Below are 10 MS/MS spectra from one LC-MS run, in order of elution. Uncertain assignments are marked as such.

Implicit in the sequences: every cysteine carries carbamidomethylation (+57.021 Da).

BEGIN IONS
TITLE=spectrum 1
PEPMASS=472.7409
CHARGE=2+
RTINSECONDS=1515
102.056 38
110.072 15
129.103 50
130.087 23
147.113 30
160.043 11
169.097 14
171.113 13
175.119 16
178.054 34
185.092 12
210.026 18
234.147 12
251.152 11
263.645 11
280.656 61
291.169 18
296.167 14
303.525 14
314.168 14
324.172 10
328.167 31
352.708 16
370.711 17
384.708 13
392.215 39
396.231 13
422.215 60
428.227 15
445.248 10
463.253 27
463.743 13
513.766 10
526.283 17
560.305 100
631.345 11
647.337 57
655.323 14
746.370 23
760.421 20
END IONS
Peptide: TPDENQLK
P(correct): 0.90
Modifications: none; Bonds covered: 4 of 7; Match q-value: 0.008
Labelled peaks:
102.06,imm(E)
129.10,y1-H2O+
130.09,y1-NH3+
147.11,y1+
171.11,a2+
422.22,y7++
631.35,y5+
746.37,y6+

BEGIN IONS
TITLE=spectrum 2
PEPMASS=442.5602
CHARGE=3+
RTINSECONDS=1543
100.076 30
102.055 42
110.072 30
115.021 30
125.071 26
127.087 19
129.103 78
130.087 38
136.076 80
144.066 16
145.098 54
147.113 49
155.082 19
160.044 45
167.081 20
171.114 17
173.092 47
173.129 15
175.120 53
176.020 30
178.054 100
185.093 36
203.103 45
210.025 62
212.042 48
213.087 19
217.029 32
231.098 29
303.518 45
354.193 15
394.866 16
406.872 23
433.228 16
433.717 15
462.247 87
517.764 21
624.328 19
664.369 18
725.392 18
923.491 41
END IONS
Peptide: no peptide assigned

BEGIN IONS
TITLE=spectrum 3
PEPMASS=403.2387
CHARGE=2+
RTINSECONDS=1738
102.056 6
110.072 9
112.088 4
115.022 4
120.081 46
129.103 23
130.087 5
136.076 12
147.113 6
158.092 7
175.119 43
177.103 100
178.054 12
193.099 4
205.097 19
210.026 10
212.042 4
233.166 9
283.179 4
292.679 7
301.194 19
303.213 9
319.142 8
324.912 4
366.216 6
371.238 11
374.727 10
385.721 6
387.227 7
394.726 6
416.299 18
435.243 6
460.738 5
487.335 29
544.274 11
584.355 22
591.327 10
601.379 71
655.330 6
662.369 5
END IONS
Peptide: GFNALKR
P(correct): 0.98
Modifications: none; Bonds covered: 6 of 6; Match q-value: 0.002
Labelled peaks:
112.09,imm(R-NH3)
120.08,imm(F)
158.09,y1-NH3+
175.12,y1+
177.10,a2+
205.10,b2+
292.68,y5-NH3++
301.19,y5++
303.21,y2+
319.14,b3+
366.22,y6-NH3++
374.73,y6++
394.73,prec-NH3++
416.30,y3+
487.34,y4+
584.36,y5-NH3+
601.38,y5+

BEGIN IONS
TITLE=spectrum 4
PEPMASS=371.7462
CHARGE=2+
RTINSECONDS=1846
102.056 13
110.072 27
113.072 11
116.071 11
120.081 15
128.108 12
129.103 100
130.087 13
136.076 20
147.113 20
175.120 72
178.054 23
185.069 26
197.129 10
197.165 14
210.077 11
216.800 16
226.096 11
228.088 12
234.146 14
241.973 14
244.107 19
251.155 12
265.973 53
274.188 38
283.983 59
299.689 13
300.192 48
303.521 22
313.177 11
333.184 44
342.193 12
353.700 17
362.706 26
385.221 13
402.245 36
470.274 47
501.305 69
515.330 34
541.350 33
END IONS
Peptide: KLPGLSK
P(correct): 0.30
Labelled peaks:
129.10,y1-H2O+
130.09,y1-NH3+
147.11,y1+
234.15,y2+
251.16,y5++
501.31,y5+

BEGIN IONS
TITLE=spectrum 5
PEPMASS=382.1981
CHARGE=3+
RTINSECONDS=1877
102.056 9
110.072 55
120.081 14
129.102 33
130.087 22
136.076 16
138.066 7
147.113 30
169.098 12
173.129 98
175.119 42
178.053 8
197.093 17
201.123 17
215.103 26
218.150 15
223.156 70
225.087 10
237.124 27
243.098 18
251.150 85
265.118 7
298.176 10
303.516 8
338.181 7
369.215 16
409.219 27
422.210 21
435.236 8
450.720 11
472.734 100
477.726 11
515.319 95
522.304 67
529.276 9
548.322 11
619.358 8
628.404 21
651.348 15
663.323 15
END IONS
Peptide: SLTYAYRDR
P(correct): 0.85
Modifications: none; Bonds covered: 4 of 8; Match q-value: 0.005
Labelled peaks:
136.08,imm(Y)
173.13,a2+
175.12,y1+
201.12,b2+
422.21,y6++
472.73,y7++
529.28,y8++
663.32,y5-NH3+

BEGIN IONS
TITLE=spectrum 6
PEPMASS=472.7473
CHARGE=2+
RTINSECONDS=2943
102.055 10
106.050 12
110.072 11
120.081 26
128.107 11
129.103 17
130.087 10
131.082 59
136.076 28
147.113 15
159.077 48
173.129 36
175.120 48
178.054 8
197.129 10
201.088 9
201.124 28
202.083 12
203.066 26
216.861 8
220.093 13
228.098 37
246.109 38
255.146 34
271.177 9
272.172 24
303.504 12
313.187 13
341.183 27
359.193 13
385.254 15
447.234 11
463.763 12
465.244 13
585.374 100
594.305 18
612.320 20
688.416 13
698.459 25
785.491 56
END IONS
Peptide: no peptide assigned

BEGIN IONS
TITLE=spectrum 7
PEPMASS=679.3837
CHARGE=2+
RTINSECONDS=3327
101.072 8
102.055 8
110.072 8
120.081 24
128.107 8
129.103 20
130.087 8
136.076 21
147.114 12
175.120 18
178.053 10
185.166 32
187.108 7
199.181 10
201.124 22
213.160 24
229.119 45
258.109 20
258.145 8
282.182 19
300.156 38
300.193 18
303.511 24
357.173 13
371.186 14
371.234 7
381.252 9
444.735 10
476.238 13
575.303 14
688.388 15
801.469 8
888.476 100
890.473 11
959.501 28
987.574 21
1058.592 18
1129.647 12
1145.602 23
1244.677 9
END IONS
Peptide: VLSVAPMLAEATR
P(correct): 0.90
Also possible: VISVAPMLAEATR, 0.05
The sequence fits with Ile and with Leu.
Modifications: none; Bonds covered: 5 of 12
Labelled peaks for the first candidate:
102.06,imm(E)
175.12,y1+
185.17,a2+
213.16,b2+
258.15,int(SVA)
282.18,b3-H2O+
300.19,b3+
381.25,b4-H2O+
444.74,y8++
959.50,y9+
1145.60,y11+

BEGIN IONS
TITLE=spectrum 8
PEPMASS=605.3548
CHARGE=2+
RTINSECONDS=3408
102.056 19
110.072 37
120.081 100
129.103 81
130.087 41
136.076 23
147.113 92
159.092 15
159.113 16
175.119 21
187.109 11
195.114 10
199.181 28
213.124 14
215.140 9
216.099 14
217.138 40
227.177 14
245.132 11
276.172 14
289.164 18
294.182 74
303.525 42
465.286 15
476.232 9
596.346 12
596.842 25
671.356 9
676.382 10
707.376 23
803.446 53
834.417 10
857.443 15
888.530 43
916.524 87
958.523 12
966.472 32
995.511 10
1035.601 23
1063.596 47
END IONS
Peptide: RLFELSGLFK
P(correct): 0.65
Labelled peaks:
102.06,imm(E)
120.08,imm(F)
129.10,y1-H2O+
130.09,y1-NH3+
147.11,y1+
276.17,y2-H2O+
294.18,y2+
596.35,prec-H2O++
596.84,prec-NH3++
803.45,b7+
888.53,a8+
916.52,b8+
1035.60,a9+
1063.60,b9+

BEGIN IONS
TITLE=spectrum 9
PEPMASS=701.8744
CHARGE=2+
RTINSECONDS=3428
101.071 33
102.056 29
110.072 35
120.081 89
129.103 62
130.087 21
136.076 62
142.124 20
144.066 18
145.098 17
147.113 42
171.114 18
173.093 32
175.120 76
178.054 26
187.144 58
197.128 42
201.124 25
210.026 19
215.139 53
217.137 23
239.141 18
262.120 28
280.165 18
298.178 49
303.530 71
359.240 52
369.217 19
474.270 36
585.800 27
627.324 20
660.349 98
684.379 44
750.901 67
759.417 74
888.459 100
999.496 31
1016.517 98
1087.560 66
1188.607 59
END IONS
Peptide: no confident match

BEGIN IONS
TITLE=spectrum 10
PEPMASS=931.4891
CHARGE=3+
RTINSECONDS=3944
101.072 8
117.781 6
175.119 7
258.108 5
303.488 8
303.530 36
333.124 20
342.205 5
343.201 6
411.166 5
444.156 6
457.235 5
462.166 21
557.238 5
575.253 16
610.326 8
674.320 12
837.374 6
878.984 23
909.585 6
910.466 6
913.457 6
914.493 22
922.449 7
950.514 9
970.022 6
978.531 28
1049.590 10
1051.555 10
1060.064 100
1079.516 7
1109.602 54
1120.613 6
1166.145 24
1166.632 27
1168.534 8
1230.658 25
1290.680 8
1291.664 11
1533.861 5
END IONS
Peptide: M(ox)GQELVYQAGTVVSQAVDRELQNLK
P(correct): 0.90
Modifications: oxidation on M1; Bonds covered: 7 of 24; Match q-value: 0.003
Labelled peaks:
101.07,imm(Q)
258.11,int(QE)
333.12,b3+
342.21,int(ELV)
444.16,b4-H2O+
462.17,b4+
557.24,b5-H2O+
575.25,b5+
610.33,b6-CH4SO+
674.32,b6+
837.37,b7+
878.98,y16++
914.49,y17++
970.02,y18-NH3++
978.53,y18++
1051.56,y19-NH3++
1060.06,y19++
1109.60,y20++
1166.15,y21++
1230.66,y22++

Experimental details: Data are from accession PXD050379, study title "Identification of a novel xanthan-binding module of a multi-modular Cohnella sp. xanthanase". The sample was prepared from Cohnella sp. Experimental condition: strain: 56 VKM B-36720; genome: JAZDQE000000000; material: culture supernatant (secretome); extract: in-gel tryptic digest. Digestion: trypsin. Precursors were fragmented using HCD; instrument: Q Exactive HF.